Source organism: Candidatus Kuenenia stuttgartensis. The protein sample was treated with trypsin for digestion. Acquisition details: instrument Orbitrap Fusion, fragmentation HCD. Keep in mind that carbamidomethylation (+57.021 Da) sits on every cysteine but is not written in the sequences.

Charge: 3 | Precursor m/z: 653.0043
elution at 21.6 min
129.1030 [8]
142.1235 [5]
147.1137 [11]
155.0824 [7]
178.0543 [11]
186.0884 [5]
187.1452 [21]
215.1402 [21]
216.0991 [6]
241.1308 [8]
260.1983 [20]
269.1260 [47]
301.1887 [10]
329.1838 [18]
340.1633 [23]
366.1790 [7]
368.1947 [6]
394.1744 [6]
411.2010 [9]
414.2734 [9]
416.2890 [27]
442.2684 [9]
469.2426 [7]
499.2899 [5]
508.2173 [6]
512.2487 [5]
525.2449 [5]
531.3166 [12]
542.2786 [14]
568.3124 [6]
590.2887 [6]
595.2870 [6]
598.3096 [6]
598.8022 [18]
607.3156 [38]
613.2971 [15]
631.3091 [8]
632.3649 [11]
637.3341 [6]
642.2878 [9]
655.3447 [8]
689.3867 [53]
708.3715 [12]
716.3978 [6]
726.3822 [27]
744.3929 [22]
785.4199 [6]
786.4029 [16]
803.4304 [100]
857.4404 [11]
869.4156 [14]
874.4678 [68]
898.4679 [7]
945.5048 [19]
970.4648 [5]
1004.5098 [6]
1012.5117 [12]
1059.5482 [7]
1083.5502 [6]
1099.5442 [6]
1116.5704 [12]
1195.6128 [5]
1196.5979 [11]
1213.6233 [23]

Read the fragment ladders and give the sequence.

The precursor at m/z 653.0043 with charge 3+ has a neutral mass of 1955.991 Da.

y series, read from the C-terminus, starting from water plus a proton (19.018):
y1 147.1137: +128.0959 = K
y2 260.1983: +113.0846 = L/I
y ion 416.2890: +156.0907 = tentatively R, or G + V, order unknown
y ion 531.3166: +115.0276 = D
y ion 632.3649: +101.0483 = T
y ion 689.3867: +57.0218 = G
y ion 803.4304: +114.0437 = N
y ion 874.4678: +71.0374 = A
y ion 945.5048: +71.0370 = A
y ion 1059.5482: +114.0434 = N
y ion 1116.5704: +57.0222 = G
y ion 1213.6233: +97.0529 = P
Difference between MH+ and the last y ion: 743.38 = unidentified residues

From a start of one proton (1.007), the b ions read from the N-terminal end:
b2 215.1402: +214.1329 = tentatively L/I + T, order unknown
b ion 329.1838: +114.0436 = a mass that would fit N, or G + G
b ion 442.2684: +113.0846 = L/I
b ion 499.2899: +57.0215 = G
b ion 744.3929: +245.1030 = tentatively M + N, order unknown
b ion 898.4679: +154.0750 = tentatively G + P, order unknown
b ion 1012.5117: +114.0438 = N
b ion 1083.5502: +71.0385 = A

That gives [214.1329 Da][114.0436 Da]LG[245.1030 Da]PGNAANGTD[156.0907 Da]LK; these steps do not settle the rest. L = Leu or Ile.

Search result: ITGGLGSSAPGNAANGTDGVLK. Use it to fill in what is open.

IT weighs 214.132, for the gap of 214.1329.
GG weighs 114.043, for the gap of 114.0436.
SSA weighs 245.101, for the gap of 245.1030.
GV weighs 156.090, for the gap of 156.0907.
Calculated mass 1955.991 Da; observed 1955.991 Da.

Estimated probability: 99%
Fragment assignments:
| m/z | ion |
|---|---|
| 803.4304 | y8 |
| 874.4678 | y9 |
| 689.3867 | y7 |
| 269.1260 | internal-PGN |
| 607.3156 | y13++ |
| 726.3822 | b9-H2O |
| 416.2890 | y4 |
| 1213.6233 | y13 |
| 340.1633 | internal-APGN |
| 744.3929 | b9 |
| 215.1402 | b2 |
| 187.1452 | a2 |
| 260.1983 | y2 |
| 945.5048 | y10 |
| 598.8022 | y13-NH3++ |
| 329.1838 | b4 |
| 786.4029 | y8-NH3 |
| 531.3166 | y5 |
| 1116.5704 | y12 |
| 1012.5117 | b12 |
| 857.4404 | y9-NH3 |
| 1196.5979 | y13-NH3 |
| 147.1137 | y1 |
| 632.3649 | y6 |
| 301.1887 | a4 |
| 414.2734 | a5 |
| 442.2684 | b5 |
| 411.2010 | internal-PGNAA |
| 655.3447 | b8-H2O |
| 129.1030 | y1-H2O |
| 898.4679 | b11 |
| 155.0824 | internal-PG |
| 1059.5482 | y11 |
| 216.0991 | internal-TGG |
| 785.4199 | y8-H2O |
| 598.3096 | y13-H2O++ |
| 1099.5442 | y12-NH3 |
| 568.3124 | b7-H2O |
| 1083.5502 | b13 |
| 716.3978 | a9 |
| 1195.6128 | y13-H2O |
| 499.2899 | b6 |
| 525.2449 | internal-PGNAAN |
| 186.0884 | internal-NA |